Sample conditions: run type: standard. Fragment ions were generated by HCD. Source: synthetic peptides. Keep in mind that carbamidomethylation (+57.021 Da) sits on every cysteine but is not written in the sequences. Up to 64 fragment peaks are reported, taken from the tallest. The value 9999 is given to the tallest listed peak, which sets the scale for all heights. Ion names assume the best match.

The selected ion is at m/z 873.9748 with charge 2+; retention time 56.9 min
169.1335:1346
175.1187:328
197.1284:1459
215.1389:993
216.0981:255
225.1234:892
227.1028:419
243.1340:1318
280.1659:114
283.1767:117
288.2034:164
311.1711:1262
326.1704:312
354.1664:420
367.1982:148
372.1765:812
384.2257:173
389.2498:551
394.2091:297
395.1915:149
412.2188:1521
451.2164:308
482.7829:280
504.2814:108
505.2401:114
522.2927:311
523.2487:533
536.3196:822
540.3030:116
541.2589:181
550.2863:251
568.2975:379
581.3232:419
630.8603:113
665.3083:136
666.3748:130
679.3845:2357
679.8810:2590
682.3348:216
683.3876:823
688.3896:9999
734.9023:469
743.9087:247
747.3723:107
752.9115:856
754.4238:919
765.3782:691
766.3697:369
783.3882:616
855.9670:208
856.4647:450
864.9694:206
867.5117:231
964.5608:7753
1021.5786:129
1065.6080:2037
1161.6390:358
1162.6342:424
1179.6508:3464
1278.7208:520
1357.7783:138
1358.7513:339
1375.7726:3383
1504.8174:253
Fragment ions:
y1	175.1187
y2	288.2034
y3	389.2498
y4	536.3196
y5	683.3876
y6	754.4238
y7	867.5117
y8	964.5608
y8++	482.7829
y9	1065.6080
y10	1179.6508
y11	1278.7208
y12	1375.7726
y12++	688.3896
y13	1504.8174
y13++	752.9115
b2	243.1340
b3	372.1765
b5	568.2975
b6	682.3348
b7	783.3882
y10-H2O	1161.6390
y10-NH3	1162.6342
y10-H2O++	581.3232
y11-H2O++	630.8603
y12-NH3	1358.7513
y12-H2O++	679.3845
y12-NH3++	679.8810
y13-H2O++	743.9087
b2-H2O	225.1234
b3-H2O	354.1664
b4-H2O	451.2164
b5-H2O	550.2863
b6-NH3	665.3083
b7-H2O	765.3782
a2	215.1389
a5	540.3030
precursor-H2O++	864.9694
int PV-CO	169.1335
int PV	197.1284
int NT	216.0981
int EP	227.1028
int PVN	311.1711
int EPV	326.1704
int PVNT	412.2188
Best hit: ELEPVNTPIAFFTIR
ID confidence: 99%
PTMs: none
Chemical formula: C82H127N19O23
Precursor mass error: -0.1 ppm
Share of listed intensity explained: 93%
Bonds covered: 13 of 14
Measured neutral mass: 1745.935 Da